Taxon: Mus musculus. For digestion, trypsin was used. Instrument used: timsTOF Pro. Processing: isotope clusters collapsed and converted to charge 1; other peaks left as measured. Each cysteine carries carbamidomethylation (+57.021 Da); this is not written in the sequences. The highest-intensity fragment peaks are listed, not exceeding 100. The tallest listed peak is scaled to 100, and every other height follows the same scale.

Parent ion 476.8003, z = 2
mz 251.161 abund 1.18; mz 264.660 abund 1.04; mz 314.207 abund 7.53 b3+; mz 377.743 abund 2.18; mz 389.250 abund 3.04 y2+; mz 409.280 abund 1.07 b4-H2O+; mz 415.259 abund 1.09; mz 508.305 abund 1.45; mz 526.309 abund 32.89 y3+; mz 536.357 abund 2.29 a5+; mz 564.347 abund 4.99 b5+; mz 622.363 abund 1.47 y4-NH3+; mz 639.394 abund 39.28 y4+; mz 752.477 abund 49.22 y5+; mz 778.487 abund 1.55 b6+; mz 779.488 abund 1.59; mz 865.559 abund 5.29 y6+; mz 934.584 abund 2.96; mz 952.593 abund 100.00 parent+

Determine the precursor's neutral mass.
With 1.00728 as the proton mass, (m/z − 1.00728) × 2 = 951.586 Da.

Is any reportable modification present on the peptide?
Yep: hydroxyisobutyrylation on K6.

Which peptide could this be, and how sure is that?
- SLLLHK[hydroxyisobutyryl]R | 0.90

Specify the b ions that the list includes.
b3, b5 and b6.

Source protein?
Zinc finger protein 667 (Znf667, Q2TL60), residues 267 to 273 (not unique: other genes encoding it, 2).

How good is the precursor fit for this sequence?
The theoretical value, m/z 476.8006, yields a relative error of -0.5 ppm.

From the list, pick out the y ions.
y2, y3, y4, y5 and y6.